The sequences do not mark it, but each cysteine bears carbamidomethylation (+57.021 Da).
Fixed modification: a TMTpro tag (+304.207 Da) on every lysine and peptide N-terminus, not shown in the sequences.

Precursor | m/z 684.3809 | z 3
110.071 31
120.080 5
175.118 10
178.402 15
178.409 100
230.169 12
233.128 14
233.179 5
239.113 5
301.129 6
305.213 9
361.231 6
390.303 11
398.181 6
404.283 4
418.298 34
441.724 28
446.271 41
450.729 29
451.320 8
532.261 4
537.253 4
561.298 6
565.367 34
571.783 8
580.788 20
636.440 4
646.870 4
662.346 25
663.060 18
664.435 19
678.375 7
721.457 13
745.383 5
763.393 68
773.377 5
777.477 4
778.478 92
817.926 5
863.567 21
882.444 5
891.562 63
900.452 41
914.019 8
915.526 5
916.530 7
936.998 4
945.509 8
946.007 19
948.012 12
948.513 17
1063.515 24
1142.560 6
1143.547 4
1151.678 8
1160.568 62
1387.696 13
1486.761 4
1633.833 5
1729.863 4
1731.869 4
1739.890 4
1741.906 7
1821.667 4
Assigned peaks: y1 175.118, y4 446.271, y5 561.298, y6 662.346, y7 763.393, y8 900.452, y8^2+ 450.729, y9 1063.515, y9^2+ 532.261, y10 1160.568, y10^2+ 580.788, y13 1387.696, y14 1486.761, y15 1633.833, b1 418.298, b2 565.367, b3 664.435, b4 721.457, b5 778.478, b6 891.562, b8 1151.678, y7-18 745.383, y8-18 882.444, y8-18^2+ 441.724, y10-18 1142.560, y10-17 1143.547, y10-18^2+ 571.783, a1 390.303, a3 636.440, a6 863.567, prec-18^3+ 678.375, internal HT 239.113, internal YH 301.129, internal PYH 398.181, H immonium 110.071, F immonium 120.080, cleaved tag 305.213
Top hit: IFVGGLPYHTTDASLR, very strong, 99%
Modifications: only the fixed ones
Molecular formula: C88[13C]7H148N22[15N]2O26
Intensity explained: 72%
Bond coverage: 13 of 15
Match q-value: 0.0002

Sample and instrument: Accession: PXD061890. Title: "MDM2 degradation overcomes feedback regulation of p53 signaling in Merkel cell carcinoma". Species: Homo sapiens. The study tests whether degrading MDM2 (KTX-049, KT-253) activates p53 more potently than inhibiting it (DS-3032) in Merkel cell carcinoma. In this dataset, virus-positive MCC cell lines MKL-1 and WaGa were treated in triplicate with DMSO, KTX-049 or DS-3032 for 1 or 24 h. Their proteomes were profiled by TMT multiplexing, with each run being one fraction of a cell-line plex. Protein cleavage by trypsin. The fragmentation method was HCD, and the measurements were made on Orbitrap Fusion Lumos.